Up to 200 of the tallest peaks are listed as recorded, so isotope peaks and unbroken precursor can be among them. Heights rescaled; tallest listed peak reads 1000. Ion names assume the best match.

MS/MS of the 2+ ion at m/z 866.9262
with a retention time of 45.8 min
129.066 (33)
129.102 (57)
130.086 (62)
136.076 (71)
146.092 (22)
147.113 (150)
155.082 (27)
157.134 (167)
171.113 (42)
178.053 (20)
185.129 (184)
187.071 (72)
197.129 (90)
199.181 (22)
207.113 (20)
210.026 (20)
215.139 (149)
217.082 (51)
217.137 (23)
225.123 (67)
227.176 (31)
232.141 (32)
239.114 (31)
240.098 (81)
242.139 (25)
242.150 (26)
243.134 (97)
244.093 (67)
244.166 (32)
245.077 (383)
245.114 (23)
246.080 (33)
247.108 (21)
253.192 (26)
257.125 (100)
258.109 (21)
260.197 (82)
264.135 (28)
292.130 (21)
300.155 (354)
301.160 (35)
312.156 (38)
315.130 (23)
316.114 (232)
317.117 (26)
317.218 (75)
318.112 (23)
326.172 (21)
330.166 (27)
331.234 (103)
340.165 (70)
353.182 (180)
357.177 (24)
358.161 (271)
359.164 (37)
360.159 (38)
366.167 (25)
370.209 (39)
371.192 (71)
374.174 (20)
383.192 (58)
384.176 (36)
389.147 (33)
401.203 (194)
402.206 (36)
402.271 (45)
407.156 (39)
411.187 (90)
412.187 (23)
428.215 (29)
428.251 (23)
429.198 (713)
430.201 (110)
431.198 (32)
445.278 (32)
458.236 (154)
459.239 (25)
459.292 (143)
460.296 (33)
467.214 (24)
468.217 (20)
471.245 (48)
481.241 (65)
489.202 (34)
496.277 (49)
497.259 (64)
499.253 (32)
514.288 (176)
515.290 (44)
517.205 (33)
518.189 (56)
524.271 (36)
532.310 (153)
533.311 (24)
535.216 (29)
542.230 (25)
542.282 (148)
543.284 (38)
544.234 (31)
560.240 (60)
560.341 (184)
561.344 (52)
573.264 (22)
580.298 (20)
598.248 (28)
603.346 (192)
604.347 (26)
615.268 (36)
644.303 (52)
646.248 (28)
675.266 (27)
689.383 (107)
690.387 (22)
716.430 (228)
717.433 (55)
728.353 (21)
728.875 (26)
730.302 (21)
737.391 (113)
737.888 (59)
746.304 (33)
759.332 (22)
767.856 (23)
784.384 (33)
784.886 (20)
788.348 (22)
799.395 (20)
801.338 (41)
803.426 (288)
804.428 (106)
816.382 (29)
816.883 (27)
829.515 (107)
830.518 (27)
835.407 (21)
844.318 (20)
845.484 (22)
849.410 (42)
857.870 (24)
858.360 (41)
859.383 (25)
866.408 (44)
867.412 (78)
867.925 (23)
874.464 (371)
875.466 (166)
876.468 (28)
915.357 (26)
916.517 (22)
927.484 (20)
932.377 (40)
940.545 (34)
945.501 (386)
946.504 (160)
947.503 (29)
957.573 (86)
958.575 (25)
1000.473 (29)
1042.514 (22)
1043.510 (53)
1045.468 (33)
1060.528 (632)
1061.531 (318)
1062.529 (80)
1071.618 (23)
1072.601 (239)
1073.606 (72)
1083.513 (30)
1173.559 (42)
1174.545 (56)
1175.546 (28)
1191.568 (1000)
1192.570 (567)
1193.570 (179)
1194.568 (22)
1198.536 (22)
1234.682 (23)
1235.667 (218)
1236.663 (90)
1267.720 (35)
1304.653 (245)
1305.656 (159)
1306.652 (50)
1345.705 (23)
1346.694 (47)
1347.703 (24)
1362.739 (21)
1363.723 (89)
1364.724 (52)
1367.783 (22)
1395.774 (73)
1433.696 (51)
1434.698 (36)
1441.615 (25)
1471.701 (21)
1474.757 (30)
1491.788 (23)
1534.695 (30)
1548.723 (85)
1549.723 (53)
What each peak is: 147.113 y1 +K, 260.197 y2 +I, 331.234 y3 +A, 402.271 y4 +A, 459.292 y5 +G, 560.341 y6 +T, 689.383 y7 +E, 803.426 y8 +N, 874.464 y9 +A, 945.501 y10 +A, 1060.528 y11 +D, 1191.568 y12 +M, 1304.653 y13 +I, 1433.696 y14 +E, 1548.723 y15 +N(+0.98), 185.129 b2 +LA, 300.155 b3 +N(+0.98), 429.198 b4 +E, 542.282 b5 +I, 788.348 b7 +MD, 859.383 b8 +A, 129.102 y1-18, 130.086 y1-17, 927.484 y10-18, 1042.514 y11-18, 1043.510 y11-17, 1173.559 y12-18, 1174.545 y12-17, 411.187 b4-18, 524.271 b5-18, 157.134 a2, 401.203 a4, 514.288 a5, 129.066 int GA, 187.071 int AN(+0.98), 215.139 int EI-28, 217.082 int N(+0.98)E-28, 225.123 int EI-18, 243.134 int EI, 244.093 int NE, 245.077 int N(+0.98)E, 257.125 int AAN, 258.109 int DAA, 315.130 int ANE, 316.114 int AN(+0.98)E, 318.112 int MDA, 358.161 int N(+0.98)EI, 360.159 int IMD, 374.174 int EIM, 389.147 int MDAA, 431.198 int IMDA, 489.202 int N(+0.98)EIM, 246.080 int N(+0.98)E iso1, 301.160 b3 iso1, 317.117 int AN(+0.98)E iso1, 359.164 int N(+0.98)EI iso1, 402.206 a4 iso1, 412.187 b4-18 iso1, 430.201 b4 iso1, 460.296 y5 iso1, 515.290 a5 iso1, 543.284 b5 iso1, 561.344 y6 iso1, 690.387 y7 iso1, 804.428 y8 iso1, 875.466 y9 iso1, 876.468 y9 iso2, 946.504 y10 iso1, 947.503 y10 iso2, 1061.531 y11 iso1, 1062.529 y11 iso2, 1175.546 y12-17 iso1, 1192.570 y12 iso1, 1193.570 y12 iso2, 1194.568 y12 iso3, 1305.656 y13 iso1, 1306.652 y13 iso2, 1434.698 y14 iso1, 1549.723 y15 iso1
Suggested sequence: LAN(+0.98)EIMDAANETGAAIK (near certain)
Mods: deamidation on N3 | Chemical formula: C72H121N19O28S | Calculated monoisotopic mass: 1731.8349 Da | Error: +1.7 ppm | Cleavages seen: 15 of 16 | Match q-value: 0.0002 | From protein: Small ribosomal subunit protein uS7 (rpsG, P74229) | Precursor neutral mass: 1731.838 Da | Stretches of unproven order: L1-A2

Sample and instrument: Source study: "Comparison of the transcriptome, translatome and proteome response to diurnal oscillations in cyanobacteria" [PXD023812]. This one is from Synechocystis sp. PCC 6803 substr. GT-I. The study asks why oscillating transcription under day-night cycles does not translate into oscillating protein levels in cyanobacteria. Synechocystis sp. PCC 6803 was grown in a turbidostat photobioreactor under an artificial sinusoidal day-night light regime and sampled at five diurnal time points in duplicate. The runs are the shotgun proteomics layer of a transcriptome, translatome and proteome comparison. Experimental condition: strain: PCC 6803 substrain GT-I; material: cells; medium: BG-11; setting: turbidostat photobioreactor, artificial day-night light regime, 7% CO2. Digested with trypsin. Fragmentation by HCD; spectra measured on Q Exactive HF.